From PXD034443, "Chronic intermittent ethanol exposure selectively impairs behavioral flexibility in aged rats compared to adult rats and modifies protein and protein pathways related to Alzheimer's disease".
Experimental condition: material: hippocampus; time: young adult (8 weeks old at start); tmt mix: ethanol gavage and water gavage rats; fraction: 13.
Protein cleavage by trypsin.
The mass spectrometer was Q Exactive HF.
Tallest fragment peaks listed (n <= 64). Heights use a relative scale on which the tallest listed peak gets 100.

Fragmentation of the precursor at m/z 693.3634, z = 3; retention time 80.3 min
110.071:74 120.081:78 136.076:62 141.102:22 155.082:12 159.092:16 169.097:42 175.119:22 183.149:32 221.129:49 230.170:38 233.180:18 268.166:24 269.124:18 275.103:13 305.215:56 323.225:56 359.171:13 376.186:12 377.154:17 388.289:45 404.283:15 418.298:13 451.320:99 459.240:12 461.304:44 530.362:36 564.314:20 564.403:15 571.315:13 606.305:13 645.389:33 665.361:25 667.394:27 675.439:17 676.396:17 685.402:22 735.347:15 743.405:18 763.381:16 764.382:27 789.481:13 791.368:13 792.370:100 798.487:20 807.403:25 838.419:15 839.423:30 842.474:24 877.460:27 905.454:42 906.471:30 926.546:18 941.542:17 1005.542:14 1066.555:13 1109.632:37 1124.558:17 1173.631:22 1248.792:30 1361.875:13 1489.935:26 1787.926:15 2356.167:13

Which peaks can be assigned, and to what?
175.119 y1, 807.403 y7, 906.471 y8, 1005.542 y9, 1173.631 y11, 606.305 b3, 735.347 b4, 792.370 b5, 905.454 b6, 743.405 y7-CH4SO, 842.474 y8-CH4SO, 941.542 y9-CH4SO, 1109.632 y11-CH4SO, 877.460 a6, 305.215 tag ion

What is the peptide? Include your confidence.
[TMTpro]-GDEEGIPAVVIDM[Oxidation]SGLR
Estimated confidence: very high

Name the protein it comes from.
Lymphocyte cytosolic protein 1 (Lcp1, A0A8I6G984), residues 402 to 418; the same sequence is also encoded elsewhere (other genes: 1).

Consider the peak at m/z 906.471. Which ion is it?
Identity of m/z 906.471: y8 - the last 8 residues (VIDMSGLR), charge 1+.

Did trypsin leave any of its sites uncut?
Zero missed sites.

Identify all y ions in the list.
y1, y7, y8, y9 and y11.